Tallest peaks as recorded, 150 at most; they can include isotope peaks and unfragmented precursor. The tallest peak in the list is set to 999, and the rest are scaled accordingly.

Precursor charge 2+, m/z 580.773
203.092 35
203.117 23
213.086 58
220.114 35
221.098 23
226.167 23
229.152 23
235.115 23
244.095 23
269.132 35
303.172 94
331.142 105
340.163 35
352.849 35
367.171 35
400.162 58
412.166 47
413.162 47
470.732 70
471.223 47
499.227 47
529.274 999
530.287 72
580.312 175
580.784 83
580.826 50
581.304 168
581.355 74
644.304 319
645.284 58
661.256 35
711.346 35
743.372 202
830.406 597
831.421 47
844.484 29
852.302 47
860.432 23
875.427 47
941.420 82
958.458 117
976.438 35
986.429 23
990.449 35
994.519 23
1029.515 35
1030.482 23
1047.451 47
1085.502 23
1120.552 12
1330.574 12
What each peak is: {"529.274": "y5", "644.304": "y6 +D", "743.372": "y7 +V", "830.406": "y8 +S", "958.458": "y9 +Q", "1029.515": "y10 +A", "331.142": "b3 +MAQ", "986.429": "b10", "941.420": "y9-17", "470.732": "y9-18^2+", "471.223": "y9-17^2+", "400.162": "b4-18", "499.227": "b5-18", "213.086": "internal DP"}
Leading candidate: MAQSVDPEGAR
P(correct): 99%
Modified residues: none | Bonds covered: 7 of 10 | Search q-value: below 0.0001

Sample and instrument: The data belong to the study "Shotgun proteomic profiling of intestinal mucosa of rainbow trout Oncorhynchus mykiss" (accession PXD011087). Species of origin: Oncorhynchus mykiss. The digest was prepared with trypsin. The mass spectrometer was TripleTOF 5600.